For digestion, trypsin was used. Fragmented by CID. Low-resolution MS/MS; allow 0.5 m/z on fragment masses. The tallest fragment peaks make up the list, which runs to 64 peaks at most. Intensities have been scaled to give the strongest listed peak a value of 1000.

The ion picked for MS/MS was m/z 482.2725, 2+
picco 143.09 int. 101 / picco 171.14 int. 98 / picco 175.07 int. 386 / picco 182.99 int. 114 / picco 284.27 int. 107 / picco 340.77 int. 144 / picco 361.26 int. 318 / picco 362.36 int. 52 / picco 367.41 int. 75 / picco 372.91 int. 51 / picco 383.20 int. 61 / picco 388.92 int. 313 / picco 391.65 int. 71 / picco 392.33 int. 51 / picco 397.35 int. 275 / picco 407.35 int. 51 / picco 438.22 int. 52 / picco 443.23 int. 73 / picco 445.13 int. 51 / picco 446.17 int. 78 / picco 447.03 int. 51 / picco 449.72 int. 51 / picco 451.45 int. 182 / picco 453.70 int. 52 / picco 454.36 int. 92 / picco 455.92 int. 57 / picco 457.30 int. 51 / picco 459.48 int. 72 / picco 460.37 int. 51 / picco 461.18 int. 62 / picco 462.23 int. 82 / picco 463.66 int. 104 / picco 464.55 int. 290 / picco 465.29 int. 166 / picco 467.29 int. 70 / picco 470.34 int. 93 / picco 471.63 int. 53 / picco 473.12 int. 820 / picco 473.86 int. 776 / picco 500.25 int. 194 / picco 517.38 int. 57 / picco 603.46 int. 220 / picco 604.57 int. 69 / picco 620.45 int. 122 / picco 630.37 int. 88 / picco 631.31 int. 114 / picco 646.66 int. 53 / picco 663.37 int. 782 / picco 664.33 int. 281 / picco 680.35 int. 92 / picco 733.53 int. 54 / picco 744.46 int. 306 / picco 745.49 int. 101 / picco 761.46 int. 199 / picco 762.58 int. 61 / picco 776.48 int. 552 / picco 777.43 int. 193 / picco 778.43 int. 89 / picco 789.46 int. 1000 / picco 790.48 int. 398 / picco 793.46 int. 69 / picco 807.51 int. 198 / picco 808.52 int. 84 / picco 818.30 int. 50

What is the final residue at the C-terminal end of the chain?
Arginine (R).

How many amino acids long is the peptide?
Number of residues: 8.

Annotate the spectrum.
143.09 a_2
171.14 b_2
175.07 y_1
284.27 b_3
340.77 y_5^2
361.26 y_3
362.36 y_3 isotope
397.35 y_6^2
473.12 parent-H2O^2
517.38 y_4
603.46 b_5
604.57 b_5 isotope
663.37 y_5-NH3
664.33 y_5-NH3 isotope
680.35 y_5
761.46 a_7
776.48 y_6-NH3
777.43 y_6-NH3 isotope
789.46 b_7
790.48 b_7 isotope
793.46 y_6

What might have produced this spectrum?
{"GIIYRGER": "98%"}

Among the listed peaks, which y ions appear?
y1, y3, y4, y5 and y6.

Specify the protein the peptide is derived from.
Valine--tRNA ligase (valS, A6QHJ8), residues 165 to 172.

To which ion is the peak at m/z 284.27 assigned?
The m/z 284.27 peak is b_3, meaning the first 3 residues (GII), charge 1+.